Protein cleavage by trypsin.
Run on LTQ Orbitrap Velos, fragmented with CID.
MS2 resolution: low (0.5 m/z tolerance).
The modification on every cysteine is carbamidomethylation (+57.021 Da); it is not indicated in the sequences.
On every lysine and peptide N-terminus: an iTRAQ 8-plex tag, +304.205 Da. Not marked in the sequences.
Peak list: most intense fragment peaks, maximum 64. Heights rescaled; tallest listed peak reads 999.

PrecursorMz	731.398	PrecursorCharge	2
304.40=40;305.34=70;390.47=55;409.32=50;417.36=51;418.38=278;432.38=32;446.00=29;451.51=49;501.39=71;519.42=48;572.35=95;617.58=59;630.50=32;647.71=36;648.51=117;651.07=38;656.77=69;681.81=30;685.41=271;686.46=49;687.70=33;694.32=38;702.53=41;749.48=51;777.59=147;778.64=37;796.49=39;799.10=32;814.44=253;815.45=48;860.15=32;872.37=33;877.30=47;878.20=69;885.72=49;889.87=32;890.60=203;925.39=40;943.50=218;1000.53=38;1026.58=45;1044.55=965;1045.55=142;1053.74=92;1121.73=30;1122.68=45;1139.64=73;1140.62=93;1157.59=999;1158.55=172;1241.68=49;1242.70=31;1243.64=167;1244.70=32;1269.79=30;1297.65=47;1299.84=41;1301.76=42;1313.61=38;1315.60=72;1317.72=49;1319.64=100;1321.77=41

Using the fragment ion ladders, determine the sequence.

Given a precursor m/z of 731.398 and a charge of 2+, the neutral mass equals 1460.781 Da.

y ladder (C-terminus first), start = water + proton (19.018):
y ion 409.32: +390.30 = an unresolved gap
y ion 572.35: +163.03 = Y
y ion 685.41: +113.06 = L/I
y ion 814.44: +129.03 = E
y ion 943.50: +129.06 = E
y ion 1044.55: +101.05 = T
From the last y ion up to MH+: 417.24 = L/I with the terminal +304.21

b series, N-terminal end first, starting from the mass of a proton (1.007):
b1 418.38: +417.37 = L/I with the terminal +304.21
b2 519.42: +101.04 = T
b3 648.51: +129.09 = E
b4 777.59: +129.08 = E
b5 890.60: +113.01 = L/I
b6 1053.74: +163.14 = Y
b7 1140.62: +86.88 = S
Gap between the last b ion and the whole peptide (MH+, less water): 303.16 = tentatively F + R, or M(+15.99) + R, order unknown

That gives LTEELYS[gap 303.16]; these steps do not settle the rest. L is written for L/I.

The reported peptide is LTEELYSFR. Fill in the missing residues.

303.16 Da is FR, whose residues add up to 303.170.
The whole peptide comes to 1460.782 Da, against 1460.781 measured.

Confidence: 0.99
Marked peaks: 390.47 -> a1 | 409.32 -> y3 | 418.38 -> b1 | 501.39 -> b2-H2O | 519.42 -> b2 | 572.35 -> y4 | 630.50 -> b3-H2O | 648.51 -> b3 | 685.41 -> y5 | 686.46 -> y5 13C | 749.48 -> a4 | 777.59 -> b4 | 778.64 -> b4 13C | 796.49 -> y6-H2O | 814.44 -> y6 | 815.45 -> y6 13C | 890.60 -> b5 | 943.50 -> y7 | 1026.58 -> y8-H2O | 1044.55 -> y8 | 1045.55 -> y8 13C | 1053.74 -> b6 | 1122.68 -> b7-H2O | 1140.62 -> b7 | 1269.79 -> b8-H2O